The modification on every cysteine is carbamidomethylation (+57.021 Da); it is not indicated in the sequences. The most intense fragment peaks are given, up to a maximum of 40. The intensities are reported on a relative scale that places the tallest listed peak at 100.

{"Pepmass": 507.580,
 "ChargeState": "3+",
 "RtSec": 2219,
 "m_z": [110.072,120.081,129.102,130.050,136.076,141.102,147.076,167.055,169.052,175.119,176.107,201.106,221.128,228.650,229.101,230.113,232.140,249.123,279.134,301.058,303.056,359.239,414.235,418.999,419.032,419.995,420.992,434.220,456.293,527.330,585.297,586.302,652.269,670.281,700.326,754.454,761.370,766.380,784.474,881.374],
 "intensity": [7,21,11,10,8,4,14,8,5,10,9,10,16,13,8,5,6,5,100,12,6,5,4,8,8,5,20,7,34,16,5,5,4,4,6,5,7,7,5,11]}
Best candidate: FTSTVSHWQASNR, probable
Chemical formula: C66H97N21O21; Theoretical neutral mass: 1519.7168 Da; Share of listed intensity explained: 14%; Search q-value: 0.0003; Source protein: FAD dependent oxidoreductase (A0A0F7SUY1); Taxon: Phaffia rhodozyma; Neutral mass: 1519.718 Da
Labelled peaks: 110.072: imm(H) | 120.081: imm(F) | 175.119: y1 | 221.128: a2 | 249.123: b2 | 761.370: y6

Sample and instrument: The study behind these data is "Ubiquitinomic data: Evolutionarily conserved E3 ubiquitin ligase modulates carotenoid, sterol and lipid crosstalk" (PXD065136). The analysed material came from Phaffia rhodozyma. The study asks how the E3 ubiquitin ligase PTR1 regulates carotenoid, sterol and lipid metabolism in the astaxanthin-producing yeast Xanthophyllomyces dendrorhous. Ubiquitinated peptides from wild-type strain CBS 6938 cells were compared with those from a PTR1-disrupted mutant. Sample conditions: strain: CBS 6938; genotype: wild type; material: cells; time: 12 h culture; extract: K-ε-GG ubiquitin remnant peptide enrichment. Digestion protease: trypsin. Precursors were fragmented using HCD; instrument: Q Exactive HF-X.